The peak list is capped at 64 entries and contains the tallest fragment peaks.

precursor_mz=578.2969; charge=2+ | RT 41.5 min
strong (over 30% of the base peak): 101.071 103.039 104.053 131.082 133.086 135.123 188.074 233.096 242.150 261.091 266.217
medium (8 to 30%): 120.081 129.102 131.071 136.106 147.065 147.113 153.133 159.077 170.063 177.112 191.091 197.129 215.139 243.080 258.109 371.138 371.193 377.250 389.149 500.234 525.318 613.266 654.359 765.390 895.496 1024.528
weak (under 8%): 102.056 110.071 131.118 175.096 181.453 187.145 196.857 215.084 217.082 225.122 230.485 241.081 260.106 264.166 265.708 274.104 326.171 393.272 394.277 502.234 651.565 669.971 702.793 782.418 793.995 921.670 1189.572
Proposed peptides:
1) MELQEMQLK[+6.0201] (high)
Modified residues: a heavy SILAC label on K9
Monoisotopic mass: 1154.5771 Da
Precursor error: +1.9 ppm
Matched intensity: 48%
Bond coverage: 7 of 8
Protein match: Tropomyosin beta chain (Tpm2, P58774)
Residues: 141-149
Organism: Mus musculus
Observed mass: 1154.579 Da
Fragment matches: y1 = 153.133; y2 = 266.217; y3 = 394.277; y4 = 525.318; y5 = 654.359; y6 = 782.418; y7 = 895.496; b2 = 261.091; b4 = 502.234; y1-H2O = 135.123; y1-NH3 = 136.106; y3-NH3 = 377.250; y6-NH3 = 765.390; b2-H2O = 243.080; b5-H2O = 613.266; a2 = 233.096; int(QEM-H2O) = 371.138; int(ELQ) = 371.193; int(QEM) = 389.149; int(ELQE) = 500.234; imm. Q = 101.071; imm. E = 102.056; imm. M = 104.053

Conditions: Biological source: Mus musculus. The sample: treatment: germ-free. The protease here was trypsin. Precursor fragmentation: HCD.